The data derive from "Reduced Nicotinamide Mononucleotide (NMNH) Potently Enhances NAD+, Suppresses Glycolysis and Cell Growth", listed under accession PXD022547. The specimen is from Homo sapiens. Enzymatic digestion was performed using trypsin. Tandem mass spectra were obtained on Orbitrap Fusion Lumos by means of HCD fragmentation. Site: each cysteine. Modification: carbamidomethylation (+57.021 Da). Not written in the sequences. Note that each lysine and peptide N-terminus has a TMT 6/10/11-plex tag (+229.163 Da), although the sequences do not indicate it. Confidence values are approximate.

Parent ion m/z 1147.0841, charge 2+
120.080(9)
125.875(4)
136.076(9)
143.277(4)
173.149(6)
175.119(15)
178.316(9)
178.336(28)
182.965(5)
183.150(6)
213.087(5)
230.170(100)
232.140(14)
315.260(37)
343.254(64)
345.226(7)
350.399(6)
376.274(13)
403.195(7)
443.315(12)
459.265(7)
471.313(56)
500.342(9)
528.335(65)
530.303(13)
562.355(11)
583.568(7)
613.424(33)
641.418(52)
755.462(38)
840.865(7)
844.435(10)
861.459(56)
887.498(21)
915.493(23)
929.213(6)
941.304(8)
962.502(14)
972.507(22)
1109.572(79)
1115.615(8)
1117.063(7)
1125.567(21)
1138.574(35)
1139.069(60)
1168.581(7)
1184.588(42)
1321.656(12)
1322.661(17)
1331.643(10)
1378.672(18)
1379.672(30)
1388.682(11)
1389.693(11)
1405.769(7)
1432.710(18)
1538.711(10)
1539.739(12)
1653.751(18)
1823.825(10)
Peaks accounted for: 175.119 is y1, 232.140 is y2, 345.226 is y3, 459.265 is y4, 530.303 is y5, 861.459 is y8, 962.502 is y9, 1109.572 is y10, 1321.656 is y12, 1378.672 is y13, 1538.711 is y14, 343.254 is b1, 471.313 is b2, 528.335 is b3, 641.418 is b4, 755.462 is b5, 915.493 is b6, 972.507 is b7, 1184.588 is b9, 1432.710 is b11, 844.435 is y8-17, 315.260 is a1, 443.315 is a2, 500.342 is a3, 613.424 is a4, 887.498 is a6, 1138.574 is parent-17(2+), 213.087 is internal PD, 403.195 is internal PSFA, 120.080 is immonium F, 230.170 is tag ion, 1139.069 is parent-17(2+)+i, 1322.661 is y12+i, 1379.672 is y13+i
Proposed peptide: LQGINCGPDFTPSFANLGR
Confidence in the match: 0.99
Modifications: only the fixed ones
Chemical formula: C98[13C]4H158N27[15N]O30S
Share of listed intensity explained: 80%
Cleavages seen: 15 of 18
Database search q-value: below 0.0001
Taxon: Homo sapiens
Precursor neutral mass: 2292.154 Da